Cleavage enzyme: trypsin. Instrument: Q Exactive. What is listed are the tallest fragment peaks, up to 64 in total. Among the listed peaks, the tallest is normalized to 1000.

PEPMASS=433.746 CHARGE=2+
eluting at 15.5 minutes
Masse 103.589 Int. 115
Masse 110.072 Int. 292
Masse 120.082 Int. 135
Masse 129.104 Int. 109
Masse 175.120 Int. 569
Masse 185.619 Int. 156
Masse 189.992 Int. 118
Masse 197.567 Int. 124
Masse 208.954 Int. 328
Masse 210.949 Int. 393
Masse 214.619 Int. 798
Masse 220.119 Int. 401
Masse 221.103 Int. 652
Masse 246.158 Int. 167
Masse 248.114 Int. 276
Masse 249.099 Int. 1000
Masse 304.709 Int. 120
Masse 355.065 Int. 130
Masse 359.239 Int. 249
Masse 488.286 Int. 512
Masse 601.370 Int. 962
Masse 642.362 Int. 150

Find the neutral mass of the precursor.
865.477 Da, the result of (m/z minus 1.00728) times 2.

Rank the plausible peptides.
QHLELAR (99%)

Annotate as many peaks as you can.
H immonium 110.072, y(1) 175.120, y(2) 246.158, b(2)-18 248.114, b(2)-17 249.099, y(3) 359.239, y(4) 488.286, y(5) 601.370

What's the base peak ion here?
At m/z 249.099: b(2)-17, corresponding to the first 2 residues (QH), charge 1+ after loss of ammonia.

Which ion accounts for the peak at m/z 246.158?
The peak at m/z 246.158 belongs to y(2), i.e. the last 2 residues (AR), charge 1+.

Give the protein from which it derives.
Tryptophan--tRNA ligase (trpS, P9WFT3), residues 158 to 164.